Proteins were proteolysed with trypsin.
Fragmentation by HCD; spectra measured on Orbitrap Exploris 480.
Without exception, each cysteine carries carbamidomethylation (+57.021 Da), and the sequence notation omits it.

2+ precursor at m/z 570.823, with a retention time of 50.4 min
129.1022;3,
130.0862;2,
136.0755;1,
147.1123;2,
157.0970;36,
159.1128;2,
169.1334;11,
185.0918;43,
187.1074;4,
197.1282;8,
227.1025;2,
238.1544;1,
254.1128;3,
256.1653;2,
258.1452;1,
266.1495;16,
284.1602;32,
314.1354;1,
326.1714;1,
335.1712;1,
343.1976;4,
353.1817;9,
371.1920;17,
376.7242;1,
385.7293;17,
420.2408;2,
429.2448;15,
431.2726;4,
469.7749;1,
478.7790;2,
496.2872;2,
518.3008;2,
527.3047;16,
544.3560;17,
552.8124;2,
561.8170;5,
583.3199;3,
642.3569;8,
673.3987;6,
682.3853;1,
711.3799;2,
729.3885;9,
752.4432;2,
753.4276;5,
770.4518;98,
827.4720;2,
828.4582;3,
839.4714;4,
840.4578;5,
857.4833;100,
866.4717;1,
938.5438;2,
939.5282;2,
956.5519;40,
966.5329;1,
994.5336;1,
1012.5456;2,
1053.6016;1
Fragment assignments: [(857.4833, "y7"), (770.4518, "y6"), (185.0918, "b2"), (956.5519, "y8"), (157.0970, "a2"), (284.1602, "b3"), (385.7293, "y6^2"), (371.1920, "b4"), (544.3560, "y4"), (266.1495, "b3-H2O"), (527.3047, "y9^2"), (429.2448, "y7^2"), (169.1334, "internal PV-CO"), (353.1817, "b4-H2O"), (197.1282, "internal PV"), (673.3987, "y5"), (753.4276, "y6-NH3"), (561.8170, "precursor-H2O^2"), (840.4578, "y7-NH3"), (187.1074, "internal VS"), (431.2726, "y3"), (839.4714, "y7-H2O"), (343.1976, "a4"), (129.1022, "y1-H2O"), (159.1128, "internal VS-CO"), (478.7790, "y8^2"), (147.1123, "y1"), (496.2872, "internal PELR"), (752.4432, "y6-H2O"), (939.5282, "y8-NH3"), (420.2408, "y7-H2O^2"), (518.3008, "y9-H2O^2"), (938.5438, "y8-H2O"), (256.1653, "a3"), (227.1025, "internal PE"), (130.0862, "y1-NH3"), (258.1452, "y2-NH3"), (866.4717, "b8"), (1053.6016, "y9"), (994.5336, "b9"), (966.5329, "a9"), (469.7749, "y8-H2O^2"), (376.7242, "y6-H2O^2"), (314.1354, "internal SPE")]
Candidate: SPVSPELRQK
Match confidence: 99%
Bonds covered: 9 of 9; Measured neutral mass: 1139.631 Da; Termini: one end was not made by the enzyme